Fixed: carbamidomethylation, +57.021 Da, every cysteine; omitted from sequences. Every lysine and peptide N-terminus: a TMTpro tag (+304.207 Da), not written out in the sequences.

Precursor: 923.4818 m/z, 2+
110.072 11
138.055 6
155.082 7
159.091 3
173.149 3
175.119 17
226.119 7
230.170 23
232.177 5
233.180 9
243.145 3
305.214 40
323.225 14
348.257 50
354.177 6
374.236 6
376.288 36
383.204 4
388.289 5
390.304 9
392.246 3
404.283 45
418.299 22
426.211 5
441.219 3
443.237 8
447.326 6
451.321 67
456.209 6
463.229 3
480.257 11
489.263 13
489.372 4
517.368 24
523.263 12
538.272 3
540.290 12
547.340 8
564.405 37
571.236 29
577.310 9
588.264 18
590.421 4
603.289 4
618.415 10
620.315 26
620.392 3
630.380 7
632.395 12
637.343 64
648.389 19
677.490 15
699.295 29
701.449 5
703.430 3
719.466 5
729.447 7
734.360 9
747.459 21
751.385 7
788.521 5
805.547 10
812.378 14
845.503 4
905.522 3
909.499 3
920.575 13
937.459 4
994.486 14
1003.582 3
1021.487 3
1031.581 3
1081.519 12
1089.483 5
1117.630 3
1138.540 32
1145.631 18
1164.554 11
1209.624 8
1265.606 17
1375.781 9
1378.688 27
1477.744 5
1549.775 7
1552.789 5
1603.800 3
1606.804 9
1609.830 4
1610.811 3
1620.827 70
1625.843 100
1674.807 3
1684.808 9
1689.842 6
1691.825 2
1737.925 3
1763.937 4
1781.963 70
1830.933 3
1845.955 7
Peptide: VLTM(ox)SGWNPPPGNR
Assignment confidence: near certain
Elemental formula: C75[13C]7H129N21[15N]2O23S
Precursor mass error: -2.0 ppm
Share of listed intensity explained: 33%
Cleavages seen: 11 of 13
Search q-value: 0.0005
Observed mass: 1844.949 Da
Fragment annotation: 159.091 is imm(W); 175.119 is y1; 305.214 is tag ion; 376.288 is a1; 404.283 is b1; 426.211 is y4-NH3; 443.237 is y4; 463.229 is internal-PPPGN; 489.372 is a2; 517.368 is b2; 523.263 is y5-NH3; 540.290 is y5; 590.421 is a3; 618.415 is b3; 620.315 is y6-NH3; 637.343 is y6; 701.449 is b4-CH4SO; 734.360 is y7-NH3; 751.385 is y7; 845.503 is b6-CH4SO; 909.499 is b6; 937.459 is y8; 994.486 is y9; 1031.581 is b7-CH4SO; 1081.519 is y10; 1145.631 is b8-CH4SO; 1164.554 is y11-CH4SO; 1209.624 is b8; 1265.606 is y12-CH4SO; 1378.688 is y13-CH4SO; 1845.955 is p

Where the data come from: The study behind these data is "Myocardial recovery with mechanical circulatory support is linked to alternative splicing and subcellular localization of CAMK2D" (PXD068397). This one is from Homo sapiens. Protein digestion was performed with trypsin. The mass spectrometer was Q Exactive HF-X. Fragment peaks have been charge-reduced to 1+ wherever their charge could be determined.